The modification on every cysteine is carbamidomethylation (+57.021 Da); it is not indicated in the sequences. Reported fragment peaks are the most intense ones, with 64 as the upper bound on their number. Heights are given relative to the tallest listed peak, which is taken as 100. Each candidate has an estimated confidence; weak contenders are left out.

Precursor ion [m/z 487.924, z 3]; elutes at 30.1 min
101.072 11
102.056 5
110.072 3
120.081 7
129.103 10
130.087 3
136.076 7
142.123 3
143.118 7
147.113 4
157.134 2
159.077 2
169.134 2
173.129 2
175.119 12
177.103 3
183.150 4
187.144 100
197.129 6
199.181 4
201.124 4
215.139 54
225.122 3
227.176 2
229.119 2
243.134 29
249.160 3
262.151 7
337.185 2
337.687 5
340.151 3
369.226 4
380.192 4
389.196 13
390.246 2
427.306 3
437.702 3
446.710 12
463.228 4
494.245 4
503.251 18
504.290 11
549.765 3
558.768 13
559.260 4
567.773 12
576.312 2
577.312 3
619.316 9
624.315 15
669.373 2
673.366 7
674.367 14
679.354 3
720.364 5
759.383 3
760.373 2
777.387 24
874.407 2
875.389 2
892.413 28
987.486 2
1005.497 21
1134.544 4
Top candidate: TLLELDGTDNKSR
Assignment confidence: almost certain
Other possibilities: none in contention
PTMs: none; Explained intensity: 77%; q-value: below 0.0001; Order not fixed by the main ion series: T1-L2
Explained peaks:
101.072 11 ?
102.056 5 immonium E
110.072 3 ?
120.081 7 ?
129.103 10 ?
130.087 3 ?
136.076 7 ?
142.123 3 ?
143.118 7 ?
147.113 4 ?
157.134 2 ?
159.077 2 internal-GT
169.134 2 ?
173.129 2 ?
175.119 12 y1
177.103 3 ?
183.150 4 ?
187.144 100 a2
197.129 6 b2-H2O
199.181 4 internal-LL-CO
201.124 4 internal-LD-CO
215.139 54 b2
225.122 3 internal-LE-H2O
227.176 2 internal-LL
229.119 2 internal-LD
243.134 29 internal-LE
249.160 3 ?
262.151 7 y2
337.185 2 ?
337.687 5 ?
340.151 3 ?
369.226 4 ?
380.192 4 y7-H2O++
389.196 13 y7++
390.246 2 y3
427.306 3 ?
437.702 3 y8-H2O++
446.710 12 y8++
463.228 4 ?
494.245 4 y9-H2O++
503.251 18 y9++
504.290 11 y4
549.765 3 ?
558.768 13 y10-H2O++
559.260 4 y10-NH3++
567.773 12 y10++
576.312 2 ?
577.312 3 ?
619.316 9 y5
624.315 15 y11++
669.373 2 ?
673.366 7 ?
674.367 14 ?
679.354 3 ?
720.364 5 y6
759.383 3 ?
760.373 2 ?
777.387 24 y7
874.407 2 y8-H2O
875.389 2 y8-NH3
892.413 28 y8
987.486 2 y9-H2O
1005.497 21 y9
1134.544 4 y10

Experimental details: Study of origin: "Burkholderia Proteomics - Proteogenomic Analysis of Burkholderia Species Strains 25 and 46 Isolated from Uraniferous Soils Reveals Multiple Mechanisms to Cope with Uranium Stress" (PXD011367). In terms of species, the sample is from Burkholderia sp. H5.7(2011). The sample: strain: SRS-46; genome: SAMN08567954; material: cells; treatment: untreated (no uranium); dose: 0 µM uranium; time: 1 day; medium: 4 M medium with 0.04% yeast extract. Digestion: trypsin. Instrument for these spectra: Q Exactive.